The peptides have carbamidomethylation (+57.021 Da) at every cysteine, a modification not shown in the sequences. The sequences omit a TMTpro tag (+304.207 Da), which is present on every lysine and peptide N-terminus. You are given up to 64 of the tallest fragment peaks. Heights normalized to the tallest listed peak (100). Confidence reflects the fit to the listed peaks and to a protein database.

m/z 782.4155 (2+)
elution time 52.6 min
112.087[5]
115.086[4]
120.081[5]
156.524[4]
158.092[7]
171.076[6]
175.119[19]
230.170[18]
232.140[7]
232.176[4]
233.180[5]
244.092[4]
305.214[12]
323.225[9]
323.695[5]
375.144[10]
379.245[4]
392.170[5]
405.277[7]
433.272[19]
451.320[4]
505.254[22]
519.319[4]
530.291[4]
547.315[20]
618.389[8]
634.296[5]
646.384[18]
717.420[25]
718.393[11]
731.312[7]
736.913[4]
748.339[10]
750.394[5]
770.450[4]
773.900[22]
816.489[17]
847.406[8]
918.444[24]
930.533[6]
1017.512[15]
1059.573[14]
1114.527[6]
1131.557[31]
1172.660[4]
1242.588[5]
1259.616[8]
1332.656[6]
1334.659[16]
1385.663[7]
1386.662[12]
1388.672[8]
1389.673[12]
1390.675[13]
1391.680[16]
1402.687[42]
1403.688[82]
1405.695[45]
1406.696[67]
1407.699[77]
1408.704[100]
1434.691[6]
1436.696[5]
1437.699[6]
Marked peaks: 1131.56 [y10], 717.42 [b4], 918.44 [y8], 773.90 [prec-17(2+)], 505.25 [y4], 547.32 [b2], 175.12 [y1], 433.27 [b1], 646.38 [b3], 816.49 [b5], 1017.51 [y9], 1059.57 [b7], 305.21 [cleaved tag], 748.34 [y6], 375.14 [y3-17], 618.39 [a3], 847.41 [y7], 232.14 [y2], 158.09 [y1-17], 731.31 [y6-17], 405.28 [a1], 1114.53 [y10-17], 930.53 [b6], 634.30 [y5], 112.09 [imm. R-17], 392.17 [y3], 530.29 [b2-17], 519.32 [a2], 1172.66 [b8]
Shortlist: {"QNVAVNELCGR": "99%"}
PTMs: only the fixed ones
Elemental formula: C58[13C]7H111N19[15N]2O21S
Monoisotopic mass: 1562.8160 Da
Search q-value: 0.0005
Source protein: Zyxin (ZYX, Q15942)
Location: 376-386
Organism: Homo sapiens
Measured neutral mass: 1562.816 Da
Order not fixed by the main ion series: none

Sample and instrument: Material from Homo sapiens was analysed. Proteolysis was carried out with trypsin. MS/MS on Orbitrap Exploris 480, fragmentation by HCD.